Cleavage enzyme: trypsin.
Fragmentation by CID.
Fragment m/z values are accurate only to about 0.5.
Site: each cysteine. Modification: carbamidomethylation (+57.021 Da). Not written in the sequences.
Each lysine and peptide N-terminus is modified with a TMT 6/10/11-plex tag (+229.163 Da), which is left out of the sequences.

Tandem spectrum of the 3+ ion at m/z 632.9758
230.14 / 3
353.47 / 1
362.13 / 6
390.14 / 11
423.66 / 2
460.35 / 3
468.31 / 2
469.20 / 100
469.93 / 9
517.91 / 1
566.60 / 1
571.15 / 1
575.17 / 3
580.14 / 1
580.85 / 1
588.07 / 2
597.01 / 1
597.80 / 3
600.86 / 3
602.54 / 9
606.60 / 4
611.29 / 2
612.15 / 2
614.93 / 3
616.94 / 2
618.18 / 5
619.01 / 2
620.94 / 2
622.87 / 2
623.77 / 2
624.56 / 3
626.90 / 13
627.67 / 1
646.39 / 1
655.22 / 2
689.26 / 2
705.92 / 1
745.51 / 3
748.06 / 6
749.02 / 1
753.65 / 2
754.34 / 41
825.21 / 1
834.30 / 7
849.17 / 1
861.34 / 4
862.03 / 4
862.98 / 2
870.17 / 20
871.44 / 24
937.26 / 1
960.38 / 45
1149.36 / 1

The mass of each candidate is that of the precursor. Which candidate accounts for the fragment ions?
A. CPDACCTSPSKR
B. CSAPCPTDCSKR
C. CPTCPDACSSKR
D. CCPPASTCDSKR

(C)
b and y ions that find a matching peak: 6 for A, 5 for B, 14 for C and 4 for D.

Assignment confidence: 0.99
Assigned peaks: a(1) 362.13, b(1) 390.14, y(6)-H2O 2+ 460.35, y(6) 2+ 469.20, y(8) 2+ 575.17, precursor-H2O 3+ 626.90, y(11)-H2O 2+ 745.51, y(11) 2+ 754.34, b(11) 2+ 862.03, b(6) 960.38